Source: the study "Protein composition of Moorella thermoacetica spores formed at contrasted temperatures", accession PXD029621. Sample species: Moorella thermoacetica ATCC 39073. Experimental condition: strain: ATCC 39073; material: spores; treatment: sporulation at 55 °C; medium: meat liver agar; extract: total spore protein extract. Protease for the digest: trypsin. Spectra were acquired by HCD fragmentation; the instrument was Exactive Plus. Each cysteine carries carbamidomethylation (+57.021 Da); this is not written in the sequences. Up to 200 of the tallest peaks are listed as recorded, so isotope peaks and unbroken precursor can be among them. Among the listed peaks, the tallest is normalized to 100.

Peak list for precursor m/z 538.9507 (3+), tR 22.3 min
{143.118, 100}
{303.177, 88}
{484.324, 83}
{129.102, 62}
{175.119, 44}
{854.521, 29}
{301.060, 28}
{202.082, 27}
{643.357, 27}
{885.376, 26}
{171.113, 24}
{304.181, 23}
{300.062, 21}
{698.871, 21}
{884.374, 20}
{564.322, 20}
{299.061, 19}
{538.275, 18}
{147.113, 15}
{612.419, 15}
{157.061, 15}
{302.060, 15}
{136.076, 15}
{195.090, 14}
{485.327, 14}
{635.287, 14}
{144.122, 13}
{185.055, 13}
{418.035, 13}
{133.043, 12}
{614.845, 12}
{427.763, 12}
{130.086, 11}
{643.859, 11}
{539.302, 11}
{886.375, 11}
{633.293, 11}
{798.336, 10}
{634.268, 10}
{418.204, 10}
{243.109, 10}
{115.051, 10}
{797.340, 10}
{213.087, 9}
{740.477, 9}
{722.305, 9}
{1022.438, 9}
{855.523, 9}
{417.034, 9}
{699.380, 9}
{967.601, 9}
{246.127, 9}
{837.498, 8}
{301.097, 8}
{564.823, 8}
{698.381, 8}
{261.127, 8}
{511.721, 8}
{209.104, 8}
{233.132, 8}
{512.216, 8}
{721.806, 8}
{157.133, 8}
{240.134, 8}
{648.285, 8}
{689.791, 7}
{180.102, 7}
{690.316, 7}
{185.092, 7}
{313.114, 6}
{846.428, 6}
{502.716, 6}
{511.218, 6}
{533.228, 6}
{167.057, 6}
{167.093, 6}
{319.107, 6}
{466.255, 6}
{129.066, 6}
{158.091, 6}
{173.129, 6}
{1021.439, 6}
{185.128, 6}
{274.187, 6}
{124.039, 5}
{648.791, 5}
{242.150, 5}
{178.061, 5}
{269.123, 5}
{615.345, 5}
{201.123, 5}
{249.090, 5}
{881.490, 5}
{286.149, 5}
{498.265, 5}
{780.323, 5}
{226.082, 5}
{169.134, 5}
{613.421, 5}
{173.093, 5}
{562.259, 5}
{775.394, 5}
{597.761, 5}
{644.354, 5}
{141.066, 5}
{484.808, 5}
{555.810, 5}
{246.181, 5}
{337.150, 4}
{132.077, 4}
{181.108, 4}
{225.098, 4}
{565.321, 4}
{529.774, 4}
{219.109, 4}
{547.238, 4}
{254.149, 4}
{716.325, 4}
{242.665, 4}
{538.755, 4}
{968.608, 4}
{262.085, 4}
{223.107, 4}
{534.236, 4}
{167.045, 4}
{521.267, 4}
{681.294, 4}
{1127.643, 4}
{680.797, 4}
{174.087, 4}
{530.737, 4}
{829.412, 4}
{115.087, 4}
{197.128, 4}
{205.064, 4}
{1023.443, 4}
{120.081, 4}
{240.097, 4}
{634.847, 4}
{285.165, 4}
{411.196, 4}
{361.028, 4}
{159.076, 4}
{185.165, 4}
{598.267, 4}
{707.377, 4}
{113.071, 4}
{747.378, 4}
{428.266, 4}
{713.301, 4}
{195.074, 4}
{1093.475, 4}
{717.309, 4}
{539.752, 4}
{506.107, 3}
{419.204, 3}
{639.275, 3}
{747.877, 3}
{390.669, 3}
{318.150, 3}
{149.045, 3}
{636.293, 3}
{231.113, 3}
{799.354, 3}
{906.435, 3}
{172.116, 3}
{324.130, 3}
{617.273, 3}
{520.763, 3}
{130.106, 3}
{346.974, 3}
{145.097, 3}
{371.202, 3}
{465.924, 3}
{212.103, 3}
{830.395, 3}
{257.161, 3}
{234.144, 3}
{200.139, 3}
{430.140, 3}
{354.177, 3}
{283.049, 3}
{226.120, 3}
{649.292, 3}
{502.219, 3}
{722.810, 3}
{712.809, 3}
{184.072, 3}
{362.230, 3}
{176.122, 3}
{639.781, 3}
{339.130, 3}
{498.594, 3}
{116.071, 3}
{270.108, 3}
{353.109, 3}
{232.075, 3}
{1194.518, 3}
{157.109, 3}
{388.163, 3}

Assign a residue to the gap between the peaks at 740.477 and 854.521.
The step is 114.044; asparagine (N) has residue mass 114.043 and matches it.

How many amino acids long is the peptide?
Length: 14 residues.

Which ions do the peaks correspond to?
- imm. C(cam), 133.043
- y1-H2O, 157.109
- y1-NH3, 158.091
- a2, 174.087
- y1, 175.119
- y1 isotope, 176.122
- b2-H2O, 184.072
- b2-NH3, 185.055
- b2, 202.082
- y4 2+, 242.665
- y2-NH3, 257.161
- y2, 274.187
- int(GTC-H2O), 301.097
- b3-NH3, 313.114
- int(GTC), 319.107
- y6-NH3 2+, 362.230
- int(NQK), 371.202
- int(CIN), 388.163
- y7 2+, 427.763
- y7 2+ isotope, 428.266
- y4, 484.324
- y4 isotope, 485.327
- y9-NH3 2+, 555.810
- y9 2+, 564.322
- y9 2+ isotope, 564.823
- y9 2+ 2nd isotope, 565.321
- y5, 612.419
- y5 isotope, 613.421
- y10 2+, 614.845
- y10 2+ isotope, 615.345
- y11-NH3 2+, 634.847
- y11 2+, 643.357
- y11 2+ isotope, 643.859
- y12-H2O 2+, 698.381
- y12-NH3 2+, 698.871
- y6, 740.477
- y7-NH3, 837.498
- y7, 854.521
- y7 isotope, 855.523
- y8, 967.601
- y8 isotope, 968.608
- y9, 1127.643

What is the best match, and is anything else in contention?
SNQGTCINQKPIVR 0.99

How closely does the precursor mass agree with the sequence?
Taking 538.9509 as the calculated m/z, the error equals -0.3 ppm.

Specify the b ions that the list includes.
b2.

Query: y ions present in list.
y1, y2, y4, y5, y6, y7, y8, y9, y10 and y11.

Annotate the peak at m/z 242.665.
The annotation at m/z 242.665 is y4 2+, which stands for the last 4 residues (PIVR), charge 2+.